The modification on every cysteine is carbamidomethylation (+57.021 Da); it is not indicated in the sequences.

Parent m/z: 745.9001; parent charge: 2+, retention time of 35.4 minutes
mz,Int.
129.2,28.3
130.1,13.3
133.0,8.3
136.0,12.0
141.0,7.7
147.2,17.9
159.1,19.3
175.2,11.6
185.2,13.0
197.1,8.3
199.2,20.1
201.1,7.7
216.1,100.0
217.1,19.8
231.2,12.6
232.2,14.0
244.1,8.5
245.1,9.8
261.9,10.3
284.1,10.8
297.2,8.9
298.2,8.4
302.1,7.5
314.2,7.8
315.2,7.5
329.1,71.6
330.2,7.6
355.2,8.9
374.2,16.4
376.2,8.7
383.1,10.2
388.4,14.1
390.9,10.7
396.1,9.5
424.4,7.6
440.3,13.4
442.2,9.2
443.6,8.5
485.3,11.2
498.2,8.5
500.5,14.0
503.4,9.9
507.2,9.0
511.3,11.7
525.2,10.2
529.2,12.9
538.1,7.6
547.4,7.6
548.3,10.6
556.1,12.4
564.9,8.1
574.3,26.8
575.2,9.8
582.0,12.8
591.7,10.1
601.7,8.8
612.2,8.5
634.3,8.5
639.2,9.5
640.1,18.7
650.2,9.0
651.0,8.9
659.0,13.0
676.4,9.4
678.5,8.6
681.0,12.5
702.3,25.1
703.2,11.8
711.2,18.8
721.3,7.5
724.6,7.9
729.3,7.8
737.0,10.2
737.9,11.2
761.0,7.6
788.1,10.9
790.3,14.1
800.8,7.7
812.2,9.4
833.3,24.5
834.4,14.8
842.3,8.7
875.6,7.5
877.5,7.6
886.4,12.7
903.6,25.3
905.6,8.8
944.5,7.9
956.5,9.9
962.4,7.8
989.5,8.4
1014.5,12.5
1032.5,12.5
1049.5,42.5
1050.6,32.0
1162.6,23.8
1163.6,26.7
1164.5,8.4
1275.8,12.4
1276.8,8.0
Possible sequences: {"SQLLSEMKAENIK": "98%"}
Mods: none; Formula: C63H111N17O22S; Precursor error: +3.1 ppm; Explained intensity: 36%; Cleavages seen: 8 of 12; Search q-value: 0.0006
Ions assigned: 216.1 (b(2)), 329.1 (b(3)), 374.2 (y(3)), 424.4 (b(4)-18), 442.2 (b(4)), 503.4 (y(4)), 511.3 (b(5)-18), 525.2 (y(9)(2+)), 529.2 (b(5)), 574.3 (y(5)), 575.2 (y(5) 13C), 582.0 (y(10)(2+)), 702.3 (y(6) or y(12)(2+)), 737.0 (prec-18(2+)), 833.3 (y(7)), 834.4 (y(7) 13C), 944.5 (y(8)-18), 962.4 (y(8)), 1032.5 (y(9)-17), 1049.5 (y(9)), 1050.6 (y(9) 13C), 1162.6 (y(10))

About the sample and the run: Sample organism: Sus scrofa domesticus. Conditions of this sample: strain: Duroc; material: seminal plasma extracellular vesicles; method: nano-LC C18, Orbitrap Fusion Lumos, positive mode, data-dependent acquisition. The proteins underwent trypsin digestion. Method used for fragmentation: HCD. MS2 resolution: low (0.5 m/z tolerance).